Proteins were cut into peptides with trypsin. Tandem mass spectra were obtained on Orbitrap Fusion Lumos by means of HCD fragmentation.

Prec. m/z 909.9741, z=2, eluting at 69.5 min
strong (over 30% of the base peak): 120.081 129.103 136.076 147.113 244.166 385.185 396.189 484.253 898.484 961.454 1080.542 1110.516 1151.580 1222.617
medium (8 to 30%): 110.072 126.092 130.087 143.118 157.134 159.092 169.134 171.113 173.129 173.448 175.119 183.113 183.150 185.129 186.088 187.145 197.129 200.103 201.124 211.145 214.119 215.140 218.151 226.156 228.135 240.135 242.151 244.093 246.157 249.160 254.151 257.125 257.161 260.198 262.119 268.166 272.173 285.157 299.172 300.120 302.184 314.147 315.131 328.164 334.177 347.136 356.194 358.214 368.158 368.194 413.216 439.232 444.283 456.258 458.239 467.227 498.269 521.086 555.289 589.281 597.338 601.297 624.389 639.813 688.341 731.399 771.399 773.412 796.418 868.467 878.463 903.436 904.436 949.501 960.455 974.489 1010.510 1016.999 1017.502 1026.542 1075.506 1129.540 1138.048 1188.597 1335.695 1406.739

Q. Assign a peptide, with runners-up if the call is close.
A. VGGAQAIAAMAFGTESIPK
Probability correct: 99%

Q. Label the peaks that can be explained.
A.
y_1: 147.113
y_2: 244.166
y_4: 444.283
y_7: 731.399
y_8: 878.463
y_9: 949.501
y_10: 1080.542
y_11: 1151.580
y_12: 1222.617
y_13: 1335.695
y_14: 1406.739
b_3: 214.119
b_4: 285.157
b_5: 413.216
b_6: 484.253
b_7: 597.338
y_1-NH3: 130.087
y_2-H2O: 226.156
b_5-NH3: 396.189
b_6-NH3: 467.227
a_2: 129.103
a_4: 257.161
a_6: 456.258
internal GGA: 186.088
internal GAQ: 257.125
internal GGAQ: 314.147
internal GAQA: 328.164
Imm-F: 120.081

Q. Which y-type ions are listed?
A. y1, y2, y4, y7, y8, y9, y10, y11, y12, y13 and y14.

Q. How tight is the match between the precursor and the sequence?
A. The calculated m/z equals 909.9746; accordingly, the error equals -0.5 ppm.